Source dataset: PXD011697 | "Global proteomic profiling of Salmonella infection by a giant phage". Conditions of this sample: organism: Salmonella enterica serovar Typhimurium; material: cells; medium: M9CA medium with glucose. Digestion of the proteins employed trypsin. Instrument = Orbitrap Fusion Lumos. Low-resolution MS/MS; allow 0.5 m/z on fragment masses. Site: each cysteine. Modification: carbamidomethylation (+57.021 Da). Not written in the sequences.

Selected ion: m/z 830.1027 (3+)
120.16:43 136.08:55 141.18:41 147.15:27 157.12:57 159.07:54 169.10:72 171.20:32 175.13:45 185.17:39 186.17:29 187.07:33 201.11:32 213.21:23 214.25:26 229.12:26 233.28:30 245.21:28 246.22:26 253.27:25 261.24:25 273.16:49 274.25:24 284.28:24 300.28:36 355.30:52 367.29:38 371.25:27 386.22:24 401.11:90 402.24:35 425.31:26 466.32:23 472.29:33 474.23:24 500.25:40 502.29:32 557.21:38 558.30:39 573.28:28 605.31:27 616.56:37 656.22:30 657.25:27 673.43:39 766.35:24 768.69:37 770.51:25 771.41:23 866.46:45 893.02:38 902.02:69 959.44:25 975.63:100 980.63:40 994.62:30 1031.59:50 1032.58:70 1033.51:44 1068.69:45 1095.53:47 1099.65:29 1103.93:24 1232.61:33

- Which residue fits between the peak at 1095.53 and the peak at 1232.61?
  The step is 137.08; histidine (H) has residue mass 137.06 and matches it.

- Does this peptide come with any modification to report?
  No, none.

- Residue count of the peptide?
  22 residues.

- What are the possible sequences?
  ALPAWFASLADLHTSQYQVLTR
Certainty: 99%

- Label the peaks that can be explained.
  120.16 = immonium F | 136.08 = immonium Y | 157.12 = a2+ or y1-H2O+ | 159.07 = immonium W | 175.13 = y1+ | 185.17 = b2+ | 371.25 = y3-H2O+ | 616.56 = y5+ | 673.43 = y11++ | 766.35 = y13++ | 866.46 = y15++ | 902.02 = y16++ | 975.63 = y17++ | 994.62 = y8+ | 1068.69 = y18++ | 1095.53 = y9+ | 1103.93 = y19++ | 1232.61 = y10+

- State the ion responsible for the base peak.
  m/z 975.63 corresponds to y17++, i.e. the last 17 residues (FASLADLHTSQYQVLTR), charge 2+.

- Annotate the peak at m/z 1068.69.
  Peak at m/z 1068.69, assigned y18++: the last 18 residues (WFASLADLHTSQYQVLTR), charge 2+.